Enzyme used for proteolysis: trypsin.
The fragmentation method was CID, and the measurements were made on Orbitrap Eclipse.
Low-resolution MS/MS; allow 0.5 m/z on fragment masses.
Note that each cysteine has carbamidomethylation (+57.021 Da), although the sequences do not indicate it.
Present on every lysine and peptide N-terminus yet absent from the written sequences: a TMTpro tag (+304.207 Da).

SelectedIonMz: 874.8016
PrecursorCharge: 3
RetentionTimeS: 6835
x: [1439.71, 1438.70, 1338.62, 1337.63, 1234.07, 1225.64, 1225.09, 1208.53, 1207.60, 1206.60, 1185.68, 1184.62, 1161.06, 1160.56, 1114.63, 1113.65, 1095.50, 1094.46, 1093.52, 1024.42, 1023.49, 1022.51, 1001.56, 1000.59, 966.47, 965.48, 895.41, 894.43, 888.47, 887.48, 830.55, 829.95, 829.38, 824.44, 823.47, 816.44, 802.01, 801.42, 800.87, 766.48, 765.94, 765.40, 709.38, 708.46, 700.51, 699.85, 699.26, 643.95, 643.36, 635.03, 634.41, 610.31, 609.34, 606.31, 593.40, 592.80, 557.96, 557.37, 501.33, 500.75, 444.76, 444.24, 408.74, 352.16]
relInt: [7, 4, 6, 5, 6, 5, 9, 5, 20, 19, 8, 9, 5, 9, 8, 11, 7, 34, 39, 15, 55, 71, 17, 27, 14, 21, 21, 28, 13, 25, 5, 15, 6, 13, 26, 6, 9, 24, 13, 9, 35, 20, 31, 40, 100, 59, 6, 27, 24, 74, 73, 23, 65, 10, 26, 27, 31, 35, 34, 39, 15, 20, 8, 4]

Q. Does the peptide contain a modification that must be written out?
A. The answer is no.

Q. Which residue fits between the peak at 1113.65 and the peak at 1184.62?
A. A gap of 70.97 fits alanine (A), residue mass 71.04.

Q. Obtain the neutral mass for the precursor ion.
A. Computed: 2621.383 Da. Method: (m/z − 1.00728) × 3.

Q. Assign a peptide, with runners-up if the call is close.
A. GEDPLAILATMLAGAADVPAHER [0.99]

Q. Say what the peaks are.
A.
  352.16 b4²⁺
  408.74 b5²⁺
  444.24 b6²⁺
  557.37 b8²⁺
  606.31 b3
  609.34 y5
  610.31 y5 M+1
  643.36 b10²⁺
  699.85 b11-H2O²⁺
  708.46 y6
  765.40 b12²⁺
  801.42 b13²⁺
  816.44 b5
  823.47 y7
  824.44 y7 M+1
  829.95 b14²⁺
  887.48 b6
  888.47 b6 M+1
  894.43 y8
  965.48 y9
  966.47 y9 M+1
  1000.59 b7
  1001.56 b7 M+1
  1022.51 y10
  1023.49 y10 M+1
  1093.52 y11
  1094.46 y11 M+1
  1113.65 b8
  1114.63 b8 M+1
  1160.56 b21²⁺
  1184.62 b9
  1185.68 b9 M+1
  1206.60 y12
  1225.09 b22²⁺
  1337.63 y13
  1338.62 y13 M+1
  1438.70 y14

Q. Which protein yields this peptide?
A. UDP-N-acetylmuramoyl-L-alanyl-D-glutamate--2,6-diaminopimelate ligase (murE, A0A291Q6H7), residues 422 to 444.

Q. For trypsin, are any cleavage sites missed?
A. None present.

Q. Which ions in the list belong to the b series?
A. b3, b4, b5, b6, b7, b8, b9, b10, b12, b13, b14, b21 and b22.